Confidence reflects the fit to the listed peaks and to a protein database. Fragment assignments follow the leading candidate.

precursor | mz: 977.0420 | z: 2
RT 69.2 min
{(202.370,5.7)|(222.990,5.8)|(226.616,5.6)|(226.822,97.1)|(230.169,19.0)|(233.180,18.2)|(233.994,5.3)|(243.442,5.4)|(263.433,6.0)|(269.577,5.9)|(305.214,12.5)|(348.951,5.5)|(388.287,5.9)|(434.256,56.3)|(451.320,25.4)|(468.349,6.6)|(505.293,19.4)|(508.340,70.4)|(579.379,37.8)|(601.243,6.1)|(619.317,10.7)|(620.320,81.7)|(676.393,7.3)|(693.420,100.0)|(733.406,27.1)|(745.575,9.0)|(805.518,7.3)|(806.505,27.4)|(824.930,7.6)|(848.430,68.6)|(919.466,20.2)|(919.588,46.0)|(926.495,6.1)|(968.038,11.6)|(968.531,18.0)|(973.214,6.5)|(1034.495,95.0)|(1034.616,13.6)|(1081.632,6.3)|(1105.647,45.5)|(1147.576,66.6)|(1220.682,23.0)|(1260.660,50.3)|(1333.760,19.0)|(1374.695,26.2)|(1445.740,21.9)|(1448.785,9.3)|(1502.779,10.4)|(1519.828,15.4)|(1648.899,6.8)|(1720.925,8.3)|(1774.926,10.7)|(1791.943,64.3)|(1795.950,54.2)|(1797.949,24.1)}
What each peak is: 305.214: cleaved tag, 434.256: b1, 451.320: y1, 505.293: b2, 508.340: y2, 579.379: y3, 620.320: b3, 676.393: y4-NH3, 693.420: y4, 733.406: b4, 806.505: y5, 848.430: b5, 919.466: b6, 919.588: y6, 968.038: parent-H2O^2+, 968.531: parent-NH3^2+, 1034.495: b7, 1034.616: y7, 1105.647: y8, 1147.576: b8, 1220.682: y9, 1260.660: b9, 1333.760: y10, 1374.695: b10, 1445.740: b11, 1448.785: y11, 1519.828: y12
Interpretation: (+304.21)-EADIDADLINAGK(+304.21) - very strong
Modified residues: a TMTpro tag on the N-terminus and a TMTpro tag on K13 | Molecular formula: C72[13C]14H143N17[15N]4O29 | Monoisotopic mass: 1952.0712 Da | Mass error: -0.9 ppm | Measured neutral mass: 1952.069 Da | Residues whose order the peaks leave open: none

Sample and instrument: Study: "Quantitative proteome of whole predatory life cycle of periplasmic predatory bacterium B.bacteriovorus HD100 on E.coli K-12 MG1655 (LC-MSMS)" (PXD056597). Organism of origin: Bdellovibrio bacteriovorus HD100. The sample: strain: HD100 and K-12 MG1655; material: cell pellet; genotype: wild type; medium: Ca/HEPES buffer. The enzyme used for digestion was trypsin. Spectra were acquired on Orbitrap Fusion Lumos.